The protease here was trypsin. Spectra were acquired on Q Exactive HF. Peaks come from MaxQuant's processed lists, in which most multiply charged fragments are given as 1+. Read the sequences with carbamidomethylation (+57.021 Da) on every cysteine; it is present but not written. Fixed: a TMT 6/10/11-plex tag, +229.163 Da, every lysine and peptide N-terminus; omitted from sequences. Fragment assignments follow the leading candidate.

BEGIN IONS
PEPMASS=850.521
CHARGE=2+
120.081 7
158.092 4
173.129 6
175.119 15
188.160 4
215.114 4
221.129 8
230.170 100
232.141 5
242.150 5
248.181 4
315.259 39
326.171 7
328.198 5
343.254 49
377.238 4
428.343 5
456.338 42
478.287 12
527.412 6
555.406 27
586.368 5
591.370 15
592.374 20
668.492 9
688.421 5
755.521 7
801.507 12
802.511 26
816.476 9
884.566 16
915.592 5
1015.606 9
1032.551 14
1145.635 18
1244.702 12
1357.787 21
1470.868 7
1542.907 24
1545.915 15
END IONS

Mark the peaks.
175.12 is y(1) +R, 232.14 is y(2) +G, 586.37 is y(6), 816.48 is y(8) +MV, 1032.55 is y(10) +SE, 1145.64 is y(11) +L, 1244.70 is y(12) +V, 1357.79 is y(13) +L, 343.25 is b(1) +I, 456.34 is b(2) +L, 555.41 is b(3) +V, 668.49 is b(4) +L, 755.52 is b(5) +S, 884.57 is b(6) +E, 1015.61 is b(7) +M, 158.09 is y(1)-NH3, 215.11 is y(2)-NH3, 328.20 is y(3)-NH3, 315.26 is a(1), 428.34 is a(2), 527.41 is a(3), 242.15 is internal GAI, 230.17 is cleaved tag

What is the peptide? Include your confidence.
ILVLSEMVGAIIGR
ID confidence: confident